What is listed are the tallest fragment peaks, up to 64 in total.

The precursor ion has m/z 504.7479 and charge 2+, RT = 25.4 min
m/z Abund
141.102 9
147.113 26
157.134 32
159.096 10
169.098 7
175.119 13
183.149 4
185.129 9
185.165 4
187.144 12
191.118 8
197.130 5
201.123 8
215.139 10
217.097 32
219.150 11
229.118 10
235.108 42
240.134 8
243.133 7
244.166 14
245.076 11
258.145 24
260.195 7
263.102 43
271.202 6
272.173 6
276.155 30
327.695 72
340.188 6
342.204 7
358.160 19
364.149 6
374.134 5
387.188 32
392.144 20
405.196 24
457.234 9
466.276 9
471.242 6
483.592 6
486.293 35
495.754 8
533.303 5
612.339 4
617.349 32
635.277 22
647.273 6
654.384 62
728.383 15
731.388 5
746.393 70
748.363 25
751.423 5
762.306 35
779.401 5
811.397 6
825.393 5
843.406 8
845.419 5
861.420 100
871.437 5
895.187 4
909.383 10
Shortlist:
* FDELVEEK (very strong)
Formula: C45H69N9O17 | Calculated mass: 1007.4811 Da | Mass error: +0.1 ppm | Backbone bonds with an ion: 6 of 7 | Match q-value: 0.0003 | Observed mass: 1007.481 Da | Residues whose order the peaks leave open: L4-V5
Peaks accounted for: [(147.113, "y1"), (201.123, "internal-VE-CO"), (215.139, "internal-EL-CO"), (229.118, "internal-VE"), (235.108, "a2"), (243.133, "internal-EL"), (245.076, "internal-DE"), (258.145, "y2-H2O"), (263.102, "b2"), (276.155, "y2"), (342.204, "internal-ELV"), (358.160, "internal-DEL"), (364.149, "a3"), (374.134, "b3-H2O"), (387.188, "y3-H2O"), (392.144, "b3"), (405.196, "y3"), (471.242, "internal-ELVE"), (617.349, "y5"), (728.383, "y6-H2O"), (746.393, "y6"), (843.406, "y7-H2O"), (861.420, "y7")]

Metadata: Sampled organism(s): Arabidopsis thaliana. Affinity purification coupled to mass spectrometry in Arabidopsis cell suspension cultures was used to define the composition of the outer kinetochore KMN complex in plants. DSN1, CSM1 (N- and C-terminal GSrhino fusions) and KNL1 (N-terminal fusion) served as baits, each purified in triplicate. Interactors were filtered against a large control AP-MS dataset of non-related baits. The sample: material: cell suspension culture; extract: GSrhino affinity purification, on-bead digest. The peptides result from digestion with trypsin. Analysis was carried out on Q Exactive.